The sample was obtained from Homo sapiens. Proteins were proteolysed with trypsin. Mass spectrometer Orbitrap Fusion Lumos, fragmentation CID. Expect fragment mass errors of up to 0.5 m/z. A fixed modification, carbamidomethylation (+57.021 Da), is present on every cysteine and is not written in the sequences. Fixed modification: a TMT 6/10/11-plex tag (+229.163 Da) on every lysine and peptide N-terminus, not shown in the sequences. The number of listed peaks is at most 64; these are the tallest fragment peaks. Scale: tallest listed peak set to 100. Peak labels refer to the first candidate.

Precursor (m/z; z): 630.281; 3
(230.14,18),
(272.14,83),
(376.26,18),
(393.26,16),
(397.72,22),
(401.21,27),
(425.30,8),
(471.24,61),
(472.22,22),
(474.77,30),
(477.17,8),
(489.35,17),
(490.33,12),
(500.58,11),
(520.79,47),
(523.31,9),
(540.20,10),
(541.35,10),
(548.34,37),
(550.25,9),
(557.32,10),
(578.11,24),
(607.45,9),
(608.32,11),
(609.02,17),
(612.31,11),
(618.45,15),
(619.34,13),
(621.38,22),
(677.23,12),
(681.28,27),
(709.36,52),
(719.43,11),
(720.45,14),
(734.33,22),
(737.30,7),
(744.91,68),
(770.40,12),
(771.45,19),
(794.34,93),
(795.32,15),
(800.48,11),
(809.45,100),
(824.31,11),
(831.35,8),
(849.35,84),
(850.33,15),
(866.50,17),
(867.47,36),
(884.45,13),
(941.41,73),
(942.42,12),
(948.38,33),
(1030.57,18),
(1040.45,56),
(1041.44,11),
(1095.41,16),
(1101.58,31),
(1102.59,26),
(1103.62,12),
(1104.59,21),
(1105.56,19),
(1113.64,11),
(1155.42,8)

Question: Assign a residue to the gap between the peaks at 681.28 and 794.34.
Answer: The spacing of 113.06 matches leucine or isoleucine (L/I), whose residue mass is 113.08.

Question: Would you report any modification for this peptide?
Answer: Yes, the peptide bears oxidation on M9.

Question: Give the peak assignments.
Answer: 272.14: y2 +PR | 401.21: y3 +E | 472.22: y4 +A | 734.33: y6 +DM(+15.99) | 849.35: y7 +D | 425.30: y7++ | 948.38: y8 +V | 474.77: y8++ | 1095.41: y9 +F | 548.34: y9++ | 550.25: b2 +CC | 681.28: b3 +M | 794.34: b4 +L | 941.41: b5 +F | 471.24: b5++ | 1040.45: b6 +V | 520.79: b6++ | 1155.42: b7 +D | 709.36: b9++ +DM(+15.99) | 744.91: b10++ +A | 809.45: b11++ +E | 831.35: y7-H2O | 800.48: b11-H2O++ | 795.32: b4 isotope | 850.33: y7 isotope | 942.42: b5 isotope | 1041.44: b6 isotope

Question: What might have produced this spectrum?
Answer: CCMLFVDDM(+15.99)AEPR - very strong, 99%

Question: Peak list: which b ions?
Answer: b2, b3, b4, b5, b6, b7, b9, b10 and b11.

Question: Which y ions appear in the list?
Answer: y2, y3, y4, y6, y7, y8 and y9.

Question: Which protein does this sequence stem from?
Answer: Cell cycle and apoptosis regulator protein 2 (CCAR2, Q8N163), residues 324 to 336.

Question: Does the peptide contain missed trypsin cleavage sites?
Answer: No missed cleavages.